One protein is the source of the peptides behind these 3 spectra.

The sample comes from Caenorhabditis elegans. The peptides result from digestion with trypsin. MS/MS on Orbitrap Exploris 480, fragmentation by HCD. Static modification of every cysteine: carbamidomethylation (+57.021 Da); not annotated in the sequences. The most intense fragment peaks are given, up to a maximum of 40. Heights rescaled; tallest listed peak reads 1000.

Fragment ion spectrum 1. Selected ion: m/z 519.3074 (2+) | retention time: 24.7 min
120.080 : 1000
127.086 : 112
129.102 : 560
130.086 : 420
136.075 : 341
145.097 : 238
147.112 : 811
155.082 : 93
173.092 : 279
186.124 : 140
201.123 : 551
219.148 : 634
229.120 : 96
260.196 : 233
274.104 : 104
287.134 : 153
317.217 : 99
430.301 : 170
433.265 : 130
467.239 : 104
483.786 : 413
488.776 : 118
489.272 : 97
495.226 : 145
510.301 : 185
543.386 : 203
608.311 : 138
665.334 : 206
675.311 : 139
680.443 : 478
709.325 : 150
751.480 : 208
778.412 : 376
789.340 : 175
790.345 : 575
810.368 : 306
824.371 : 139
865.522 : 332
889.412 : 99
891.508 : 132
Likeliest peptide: ATNAHLGILK
Conf.: secure, 99%
Fragment assignments:
mz,ion
147.112,y1
260.196,y2
430.301,y4
543.386,y5
680.443,y6
751.480,y7
865.522,y8
433.265,y8++
483.786,y9++
173.092,b2
287.134,b3
495.226,b5
608.311,b6
665.334,b7
778.412,b8
891.508,b9
129.102,y1-H2O
130.086,y1-NH3
155.082,b2-H2O
145.097,a2
510.301,p-H2O++

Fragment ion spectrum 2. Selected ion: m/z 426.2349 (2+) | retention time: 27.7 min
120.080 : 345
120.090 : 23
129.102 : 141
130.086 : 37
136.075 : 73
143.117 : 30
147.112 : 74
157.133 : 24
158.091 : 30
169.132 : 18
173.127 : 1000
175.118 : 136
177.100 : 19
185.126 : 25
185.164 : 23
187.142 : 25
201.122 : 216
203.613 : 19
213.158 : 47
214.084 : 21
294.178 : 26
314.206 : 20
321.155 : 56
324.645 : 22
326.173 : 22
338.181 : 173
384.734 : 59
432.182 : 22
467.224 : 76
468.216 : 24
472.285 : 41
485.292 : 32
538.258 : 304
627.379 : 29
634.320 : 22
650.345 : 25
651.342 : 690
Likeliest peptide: SILAEYR
Conf.: secure, 98%
Fragment assignments:
mz,ion
175.118,y1
338.181,y2
467.224,y3
538.258,y4
651.342,y5
326.173,y5++
201.122,b2
314.206,b3
158.091,y1-NH3
321.155,y2-NH3
634.320,y5-NH3
173.127,a2
157.133,internal LA-CO
185.126,internal LA
136.075,Imm-Y

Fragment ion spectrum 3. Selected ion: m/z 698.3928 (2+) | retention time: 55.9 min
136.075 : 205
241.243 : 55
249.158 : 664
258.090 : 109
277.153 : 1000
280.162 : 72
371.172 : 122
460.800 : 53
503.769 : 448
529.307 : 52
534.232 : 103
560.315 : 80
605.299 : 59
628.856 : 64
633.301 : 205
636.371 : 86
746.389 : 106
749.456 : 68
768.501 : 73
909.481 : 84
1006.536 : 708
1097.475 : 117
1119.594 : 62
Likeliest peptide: IYIPCIYVLNK
Conf.: probable, 90%
Fragment assignments:
mz,ion
636.371,y5
749.456,y6
909.481,y7
1006.536,y8
503.769,y8++
560.315,y9++
277.153,b2
249.158,a2
258.090,internal PC
371.172,internal IPC
534.232,internal YIPC
633.301,internal PCIYV
746.389,internal PCIYVL
136.075,Imm-Y

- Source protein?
  Developmentally-regulated GTP-binding protein 1 (CELE_T28D6.6, G5EGL2).

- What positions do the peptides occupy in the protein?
  ATNAHLGILK (22-31), SILAEYR (205-211), IYIPCIYVLNK (237-247).

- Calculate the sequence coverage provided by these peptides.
  They cover 28 of 366 residues (8%).